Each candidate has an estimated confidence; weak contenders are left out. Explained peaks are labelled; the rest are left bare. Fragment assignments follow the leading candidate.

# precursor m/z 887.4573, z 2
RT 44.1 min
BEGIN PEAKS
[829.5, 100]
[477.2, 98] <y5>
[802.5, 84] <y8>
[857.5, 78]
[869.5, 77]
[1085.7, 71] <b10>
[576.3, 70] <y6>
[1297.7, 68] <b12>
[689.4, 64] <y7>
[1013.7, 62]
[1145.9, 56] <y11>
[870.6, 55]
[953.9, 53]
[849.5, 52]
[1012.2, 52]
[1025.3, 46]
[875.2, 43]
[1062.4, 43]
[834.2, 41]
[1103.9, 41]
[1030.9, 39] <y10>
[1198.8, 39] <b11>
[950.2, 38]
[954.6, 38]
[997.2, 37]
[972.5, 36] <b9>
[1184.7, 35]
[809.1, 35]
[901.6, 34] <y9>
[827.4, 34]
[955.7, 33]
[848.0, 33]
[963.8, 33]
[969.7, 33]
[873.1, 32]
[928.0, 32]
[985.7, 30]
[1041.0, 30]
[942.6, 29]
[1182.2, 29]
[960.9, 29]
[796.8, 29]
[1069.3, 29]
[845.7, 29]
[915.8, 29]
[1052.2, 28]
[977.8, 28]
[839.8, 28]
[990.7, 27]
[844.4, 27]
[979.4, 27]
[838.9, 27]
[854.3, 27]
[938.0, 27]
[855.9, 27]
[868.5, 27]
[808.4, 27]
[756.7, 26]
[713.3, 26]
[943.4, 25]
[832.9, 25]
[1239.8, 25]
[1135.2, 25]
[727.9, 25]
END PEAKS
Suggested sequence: IEASDLDEVLLVGGSTR (fairly high, 90%)
Modifications: none; Theoretical neutral mass: 1772.9156 Da; Backbone bonds with an ion: 7 of 16; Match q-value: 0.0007; Source protein: Chaperone protein DnaK (dnaK, Q4AAR4); Taxon: Mesomycoplasma hyopneumoniae; Measured neutral mass: 1772.900 Da; Order not shown by the fragments: I1-L6, G13-R17

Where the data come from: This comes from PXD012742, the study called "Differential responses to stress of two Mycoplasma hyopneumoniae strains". Species in the dataset: Mesomycoplasma hyopneumoniae J and Mesomycoplasma hyopneumoniae 7448. The study compares proteome responses to heat and oxidative stress between a pathogenic (7448) and a non-pathogenic (J) strain of Mycoplasma hyopneumoniae. Cultures of each strain were grown under control or stress conditions, with biological replicates each analysed twice by LC-MS/MS. Recorded for this sample: strain: 7448; treatment: control (no stress). Enzyme: trypsin. Fragmentation was carried out by CID, with LTQ Orbitrap Elite as the instrument. Fragment m/z values are accurate only to about 0.5.